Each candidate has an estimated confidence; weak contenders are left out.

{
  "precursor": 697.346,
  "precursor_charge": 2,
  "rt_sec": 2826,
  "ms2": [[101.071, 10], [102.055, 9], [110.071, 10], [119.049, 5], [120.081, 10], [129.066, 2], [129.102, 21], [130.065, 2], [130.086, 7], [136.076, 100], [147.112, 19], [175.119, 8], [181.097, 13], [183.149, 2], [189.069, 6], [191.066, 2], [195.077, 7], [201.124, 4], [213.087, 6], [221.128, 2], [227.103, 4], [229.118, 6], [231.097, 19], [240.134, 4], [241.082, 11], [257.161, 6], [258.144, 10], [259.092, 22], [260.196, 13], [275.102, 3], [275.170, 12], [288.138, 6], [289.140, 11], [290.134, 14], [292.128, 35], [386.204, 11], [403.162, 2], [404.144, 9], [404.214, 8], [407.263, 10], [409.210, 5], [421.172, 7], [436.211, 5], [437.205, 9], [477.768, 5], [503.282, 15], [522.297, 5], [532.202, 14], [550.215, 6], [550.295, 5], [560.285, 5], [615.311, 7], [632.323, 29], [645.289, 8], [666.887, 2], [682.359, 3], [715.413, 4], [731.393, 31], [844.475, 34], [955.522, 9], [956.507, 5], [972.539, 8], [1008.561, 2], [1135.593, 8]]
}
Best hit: EEYQLVQ(+0.98)VEQK [99%]
Explained intensity: 70% | Cleavages seen: 9 of 10 | Organism: Homo sapiens | Precursor neutral mass: 1392.677 Da
Fragment annotation:
147.112 → y1
275.170 → y2
404.214 → y3
503.282 → y4
632.323 → y5
731.393 → y6
844.475 → y7
972.539 → y8
1135.593 → y9
259.092 → b2
550.215 → b4
129.102 → y1-H2O
130.086 → y1-NH3
257.161 → y2-H2O
258.144 → y2-NH3
386.204 → y3-H2O
477.768 → y8-H2O^2
241.082 → b2-H2O
404.144 → b3-H2O
532.202 → b4-H2O
645.289 → b5-H2O
102.055 → a1
231.097 → a2
201.124 → int VQ(+0.98)-CO
229.118 → int VQ(+0.98)
292.128 → int YQ
403.162 → int EYQ-H2O
421.172 → int EYQ
101.071 → Q immonium
136.076 → Y immonium

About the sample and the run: Source species: Homo sapiens. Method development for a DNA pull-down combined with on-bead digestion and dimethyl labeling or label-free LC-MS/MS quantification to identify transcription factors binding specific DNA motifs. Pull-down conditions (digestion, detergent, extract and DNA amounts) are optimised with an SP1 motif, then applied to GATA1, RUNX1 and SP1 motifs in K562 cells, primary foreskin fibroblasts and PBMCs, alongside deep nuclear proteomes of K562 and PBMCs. Sample details: method: label-free. enzyme=trypsin. For these spectra the fragmentation method was HCD.